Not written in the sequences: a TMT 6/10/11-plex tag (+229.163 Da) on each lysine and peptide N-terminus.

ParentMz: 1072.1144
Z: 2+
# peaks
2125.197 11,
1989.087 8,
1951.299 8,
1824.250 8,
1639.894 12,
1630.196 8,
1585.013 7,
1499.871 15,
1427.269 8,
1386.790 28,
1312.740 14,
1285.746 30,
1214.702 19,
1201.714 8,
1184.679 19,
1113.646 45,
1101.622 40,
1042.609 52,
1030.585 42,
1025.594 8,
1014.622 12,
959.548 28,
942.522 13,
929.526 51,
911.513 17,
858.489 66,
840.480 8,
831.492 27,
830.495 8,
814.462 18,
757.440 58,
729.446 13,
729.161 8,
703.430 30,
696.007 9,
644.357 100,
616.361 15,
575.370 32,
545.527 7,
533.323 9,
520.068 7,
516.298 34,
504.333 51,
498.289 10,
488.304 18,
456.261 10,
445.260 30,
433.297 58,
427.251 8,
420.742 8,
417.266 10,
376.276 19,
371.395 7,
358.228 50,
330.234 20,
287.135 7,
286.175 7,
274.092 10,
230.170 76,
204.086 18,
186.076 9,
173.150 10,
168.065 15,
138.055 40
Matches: {"QSAQLTALAAQQQAAGK": "very strong"}
PTMs: only the fixed ones | Elemental formula: C86[13C]8H161N25[15N]2O29 | Calculated mass: 2142.2163 Da | Error: -0.9 ppm | Matched intensity: 83% | Cleavages seen: 16 of 16 | Protein: Synapse-associated protein 1 (SYAP1, A0A8C0SKE8) | Residues: 217-233 | Organism: Canis lupus | Residues whose order the peaks leave open: none
Peaks accounted for:
- whole tag, 230.170
- internal-LTA, 286.175
- internal-SAQ, 287.135
- a1, 330.234
- b1, 358.228
- y1, 376.276
- a2, 417.266
- b2-H2O, 427.251
- y2, 433.297
- b2, 445.260
- a3, 488.304
- b3-H2O, 498.289
- y3, 504.333
- b3, 516.298
- y4, 575.370
- a4, 616.361
- b4, 644.357
- y5, 703.430
- a5, 729.446
- b5, 757.440
- y14²⁺, 814.462
- a6, 830.495
- y6, 831.492
- b6-H2O, 840.480
- b6, 858.489
- b7-H2O, 911.513
- b7, 929.526
- y7-NH3, 942.522
- y7, 959.548
- y8, 1030.585
- b8, 1042.609
- y9, 1101.622
- b9, 1113.646
- b10, 1184.679
- y10, 1214.702
- y11, 1285.746
- b11, 1312.740
- y12, 1386.790
- y13, 1499.871
- b14, 1639.894

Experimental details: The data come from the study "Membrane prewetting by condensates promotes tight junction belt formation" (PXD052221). In terms of species, the sample is from Canis lupus familiaris. Sample details: strain: MDCK-II. Digestion enzyme: trypsin. MS used: Orbitrap Fusion Lumos.